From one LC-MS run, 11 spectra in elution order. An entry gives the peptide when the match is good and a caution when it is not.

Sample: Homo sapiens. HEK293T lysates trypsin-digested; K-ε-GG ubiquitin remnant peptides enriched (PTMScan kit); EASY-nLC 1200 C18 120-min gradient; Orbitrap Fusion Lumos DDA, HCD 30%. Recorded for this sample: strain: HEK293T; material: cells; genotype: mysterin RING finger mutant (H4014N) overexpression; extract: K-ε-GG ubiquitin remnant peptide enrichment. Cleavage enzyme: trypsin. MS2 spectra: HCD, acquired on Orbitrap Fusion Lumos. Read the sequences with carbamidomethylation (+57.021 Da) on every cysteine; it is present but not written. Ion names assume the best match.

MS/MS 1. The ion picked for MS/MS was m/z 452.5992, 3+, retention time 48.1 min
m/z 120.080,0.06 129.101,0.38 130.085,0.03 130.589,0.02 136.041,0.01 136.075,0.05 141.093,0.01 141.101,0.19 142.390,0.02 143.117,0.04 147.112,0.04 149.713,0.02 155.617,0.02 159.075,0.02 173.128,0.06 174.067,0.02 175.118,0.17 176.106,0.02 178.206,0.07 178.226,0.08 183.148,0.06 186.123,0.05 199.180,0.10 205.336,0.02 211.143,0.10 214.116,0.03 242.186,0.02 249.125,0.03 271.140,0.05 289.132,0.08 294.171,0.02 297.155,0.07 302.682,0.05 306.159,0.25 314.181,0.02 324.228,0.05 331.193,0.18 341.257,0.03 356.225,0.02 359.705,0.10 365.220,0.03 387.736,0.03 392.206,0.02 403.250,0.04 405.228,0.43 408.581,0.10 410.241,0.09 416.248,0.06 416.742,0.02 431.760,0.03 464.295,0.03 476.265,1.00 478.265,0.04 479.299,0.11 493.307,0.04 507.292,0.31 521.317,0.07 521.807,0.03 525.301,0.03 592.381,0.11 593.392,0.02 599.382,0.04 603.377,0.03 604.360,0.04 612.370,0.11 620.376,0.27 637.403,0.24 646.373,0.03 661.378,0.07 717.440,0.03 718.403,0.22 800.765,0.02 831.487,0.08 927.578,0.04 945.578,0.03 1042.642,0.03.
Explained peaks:
159.075  a_2
175.118  y_1
183.148  int(PL-CO)
186.123  int(GK)
211.143  int(PL)
289.132  y_2-NH3
297.155  b_3-H2O
306.159  y_2
314.181  int(K[GG]A)
324.228  int(PLL)
359.705  y_5++
405.228  y_3
416.248  y_6++
431.760  b_7-H2O++
476.265  y_4
507.292  b_5-H2O
521.317  y_8++
525.301  b_5
620.376  b_6-H2O
637.403  int(PLLK[GG]A)
718.403  y_5
831.487  y_6
Candidate peptides:
#1 EGKPLLK[GG]AVMR [0.99]
Formula: C59H106N18O16S | Theoretical neutral mass: 1354.7755 Da | Bond coverage: 7 of 10 | Precursor neutral mass: 1354.776 Da

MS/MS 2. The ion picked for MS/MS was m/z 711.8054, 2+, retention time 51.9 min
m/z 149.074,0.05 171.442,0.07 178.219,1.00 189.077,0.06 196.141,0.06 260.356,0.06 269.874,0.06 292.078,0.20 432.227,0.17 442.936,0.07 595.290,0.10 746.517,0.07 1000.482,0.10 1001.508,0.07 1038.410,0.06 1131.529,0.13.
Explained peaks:
292.078  b_2
432.227  y_4
595.290  y_5
1000.482  y_7
1131.529  y_8
Candidate peptides:
#1 MCMYK[GG]YPGMK [0.90]
Formula: C61H95N15O16S4 | Theoretical neutral mass: 1421.5964 Da | Bond coverage: 4 of 9 | Precursor neutral mass: 1421.596 Da

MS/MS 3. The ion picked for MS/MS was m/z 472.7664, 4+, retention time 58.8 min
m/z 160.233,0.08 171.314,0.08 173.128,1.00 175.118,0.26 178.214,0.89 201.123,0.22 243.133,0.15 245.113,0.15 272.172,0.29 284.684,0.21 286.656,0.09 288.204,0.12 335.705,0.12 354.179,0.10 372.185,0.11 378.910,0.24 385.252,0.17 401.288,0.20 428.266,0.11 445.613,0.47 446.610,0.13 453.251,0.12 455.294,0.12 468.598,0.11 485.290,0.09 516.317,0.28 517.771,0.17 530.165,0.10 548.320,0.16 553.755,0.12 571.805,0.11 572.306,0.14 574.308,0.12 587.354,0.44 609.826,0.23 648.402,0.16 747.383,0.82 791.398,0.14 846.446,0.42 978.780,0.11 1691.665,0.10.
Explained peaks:
175.118  y_1
272.172  y_2
335.705  b_4++
385.252  y_3
428.266  b_3
517.771  y_8++
548.320  y_4
574.308  y_9++
609.826  y_10++
791.398  y_6
Candidate peptides:
#1 KLWK[GG]ALDKDQYLPR [0.85]
#2 K[GG]LWKALDKDQYLPR [0.15]
Formula: C87H138N24O23 | Theoretical neutral mass: 1887.0367 Da | Bond coverage: 9 of 13 | Precursor neutral mass: 1887.036 Da

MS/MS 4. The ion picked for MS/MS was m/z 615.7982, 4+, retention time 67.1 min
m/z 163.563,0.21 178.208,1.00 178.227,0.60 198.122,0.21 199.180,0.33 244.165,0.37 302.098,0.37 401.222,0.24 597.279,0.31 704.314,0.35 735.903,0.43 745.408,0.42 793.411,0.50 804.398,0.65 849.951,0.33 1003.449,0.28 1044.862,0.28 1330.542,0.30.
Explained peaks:
244.165  y_2
302.098  int(EDG)
735.903  y_12++
793.411  y_13++
849.951  y_14++
Candidate peptides:
#1 EAMEDGEIDGNKVTLDWAK[GG]PK [0.30]
#2 EAMEDGEIDGNK[GG]VTLDWAKPK [0.25]
Precursor neutral mass: 2459.164 Da

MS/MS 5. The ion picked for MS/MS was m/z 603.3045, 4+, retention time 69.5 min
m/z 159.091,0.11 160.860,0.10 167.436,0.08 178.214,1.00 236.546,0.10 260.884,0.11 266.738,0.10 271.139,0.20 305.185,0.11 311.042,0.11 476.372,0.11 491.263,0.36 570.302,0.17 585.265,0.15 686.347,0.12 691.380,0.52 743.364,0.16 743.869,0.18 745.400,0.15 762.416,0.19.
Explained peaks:
159.091  immonium W
305.185  y_3
491.263  y_4
570.302  b_9++
686.347  b_11++
691.380  y_6
743.364  b_12++
743.869  b_12++ iso1
762.416  y_7
Candidate peptides:
#1 VK[GG]LFTAHNNMTNYATVWASK [0.90]
Formula: C108H164N30O31S | Theoretical neutral mass: 2409.1899 Da | Bond coverage: 7 of 19 | Precursor neutral mass: 2409.189 Da

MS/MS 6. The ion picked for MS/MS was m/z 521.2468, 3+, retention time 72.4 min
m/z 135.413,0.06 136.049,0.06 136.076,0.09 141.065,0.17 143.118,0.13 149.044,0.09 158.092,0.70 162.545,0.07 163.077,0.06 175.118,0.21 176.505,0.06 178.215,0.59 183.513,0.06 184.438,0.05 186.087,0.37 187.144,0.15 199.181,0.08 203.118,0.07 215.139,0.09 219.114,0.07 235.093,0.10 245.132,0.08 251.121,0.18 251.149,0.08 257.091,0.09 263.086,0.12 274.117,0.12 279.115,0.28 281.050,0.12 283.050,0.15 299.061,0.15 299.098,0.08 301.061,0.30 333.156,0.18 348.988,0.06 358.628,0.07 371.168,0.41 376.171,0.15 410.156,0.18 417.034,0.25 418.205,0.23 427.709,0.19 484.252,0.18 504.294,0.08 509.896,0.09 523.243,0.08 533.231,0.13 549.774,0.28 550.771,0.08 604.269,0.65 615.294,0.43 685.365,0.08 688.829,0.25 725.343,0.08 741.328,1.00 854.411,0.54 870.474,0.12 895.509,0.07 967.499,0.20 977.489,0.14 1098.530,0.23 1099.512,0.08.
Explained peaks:
158.092  a_2
175.118  y_1
186.087  b_2
219.114  int(AF)
245.132  int(ML)
251.121  int(FM-CO)
251.149  int(IH)
279.115  int(FM)
333.156  b_3
371.168  y_6++
376.171  int(MML)
410.156  int(FMM)
418.205  y_3
427.709  y_7++
484.252  y_8++
523.243  int(FMML)
533.231  y_4
549.774  y_9++
604.269  y_5
615.294  y_10++
688.829  y_11++
741.328  y_6
854.411  y_7
967.499  y_8
1098.530  y_9
Candidate peptides:
#1 NAFMMLIHADQDR [0.99]
Formula: C66H104N20O20S2 | Theoretical neutral mass: 1560.7177 Da | Bond coverage: 10 of 12 | Precursor neutral mass: 1560.719 Da

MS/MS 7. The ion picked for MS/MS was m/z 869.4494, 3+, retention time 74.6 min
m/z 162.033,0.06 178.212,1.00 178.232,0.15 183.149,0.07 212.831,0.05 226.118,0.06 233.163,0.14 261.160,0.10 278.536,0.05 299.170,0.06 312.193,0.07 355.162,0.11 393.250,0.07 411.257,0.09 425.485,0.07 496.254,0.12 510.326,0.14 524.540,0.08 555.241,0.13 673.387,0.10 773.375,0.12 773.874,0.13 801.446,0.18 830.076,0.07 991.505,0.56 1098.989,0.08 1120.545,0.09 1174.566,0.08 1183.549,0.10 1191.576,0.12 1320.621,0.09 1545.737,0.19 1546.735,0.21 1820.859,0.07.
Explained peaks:
233.163  a_2
261.160  b_2
312.193  int(PIT)
355.162  int(PQE)
411.257  int(PITV)
496.254  y_8++
510.326  int(PITVV)
555.241  int(PQEAE)
673.387  int(PITVVY)
773.375  y_13++
773.874  y_13++ iso1
991.505  y_8
1120.545  y_9
1174.566  y_10-NH3
1191.576  y_10
1320.621  y_11
1545.737  y_13
1546.735  y_13 iso1
Candidate peptides:
#1 LFPITVVYQPQEAEPTTSK[GG]SEK [0.90]
Formula: C117H184N28O39 | Theoretical neutral mass: 2605.3275 Da | Bond coverage: 6 of 21 | Precursor neutral mass: 2605.326 Da

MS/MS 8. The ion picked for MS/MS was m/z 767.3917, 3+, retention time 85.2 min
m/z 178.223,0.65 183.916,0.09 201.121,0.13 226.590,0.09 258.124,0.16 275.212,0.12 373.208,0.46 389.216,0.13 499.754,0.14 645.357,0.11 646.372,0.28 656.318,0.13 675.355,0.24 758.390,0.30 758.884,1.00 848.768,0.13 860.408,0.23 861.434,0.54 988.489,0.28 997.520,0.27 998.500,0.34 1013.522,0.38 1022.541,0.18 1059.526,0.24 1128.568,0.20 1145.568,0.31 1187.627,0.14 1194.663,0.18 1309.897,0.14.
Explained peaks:
373.208  y_3
860.408  y_7
988.489  y_8
1059.526  y_9
1128.568  b_9
Candidate peptides:
#1 EAMQLK[GG]ALEIAQEMNIPEK [0.90]
Formula: C98H166N26O33S2 | Theoretical neutral mass: 2299.1552 Da | Bond coverage: 5 of 18 | Precursor neutral mass: 2299.153 Da

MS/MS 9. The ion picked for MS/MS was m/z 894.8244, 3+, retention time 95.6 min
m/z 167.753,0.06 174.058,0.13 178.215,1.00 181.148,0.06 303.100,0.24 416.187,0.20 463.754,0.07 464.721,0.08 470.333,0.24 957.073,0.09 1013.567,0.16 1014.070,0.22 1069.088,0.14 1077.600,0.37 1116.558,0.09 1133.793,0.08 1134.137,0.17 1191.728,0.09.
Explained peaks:
174.058  b_1
303.100  b_2
416.187  b_3
470.333  y_4
1013.567  y_17++
1014.070  y_17++ iso1
1069.088  y_18-NH3++
1077.600  y_18++
1134.137  y_19++
Candidate peptides:
#1 [Acetyl]-MELIQDTSRPPLEYVK[GG]GVPLIK [0.90]
Formula: C121H200N30O36S | Theoretical neutral mass: 2681.4462 Da | Bond coverage: 6 of 21 | Precursor neutral mass: 2681.451 Da

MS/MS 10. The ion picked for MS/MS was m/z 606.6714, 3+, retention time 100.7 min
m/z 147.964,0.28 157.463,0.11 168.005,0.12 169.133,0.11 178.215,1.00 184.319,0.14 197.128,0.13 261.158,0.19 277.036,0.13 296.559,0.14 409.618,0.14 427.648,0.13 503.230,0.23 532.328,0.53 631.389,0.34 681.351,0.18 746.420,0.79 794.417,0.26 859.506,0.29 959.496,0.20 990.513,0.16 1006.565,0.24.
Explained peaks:
169.133  int(PV-CO)
197.128  int(PV)
261.158  int(IF)
503.230  b_3
532.328  y_4
631.389  y_5
681.351  b_5-H2O
746.420  y_6
794.417  b_6-H2O
859.506  y_7
959.496  b_7
1006.565  y_8
Candidate peptides:
#1 EMK[GG]PVIFLDVFLPR [0.90]
Formula: C86H136N20O21S | Theoretical neutral mass: 1816.9910 Da | Bond coverage: 6 of 13 | Precursor neutral mass: 1816.992 Da

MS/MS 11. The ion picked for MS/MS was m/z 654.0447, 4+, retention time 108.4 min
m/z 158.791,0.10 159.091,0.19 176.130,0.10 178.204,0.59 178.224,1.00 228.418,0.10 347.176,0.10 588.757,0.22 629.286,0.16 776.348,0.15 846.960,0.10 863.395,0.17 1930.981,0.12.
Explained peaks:
159.091  immonium W
588.757  b_9++
629.286  y_5
776.348  y_6
863.395  y_7
Candidate peptides:
#1 DVYHHTFFEMLGSWSFGDYFK [0.60]
Precursor neutral mass: 2612.150 Da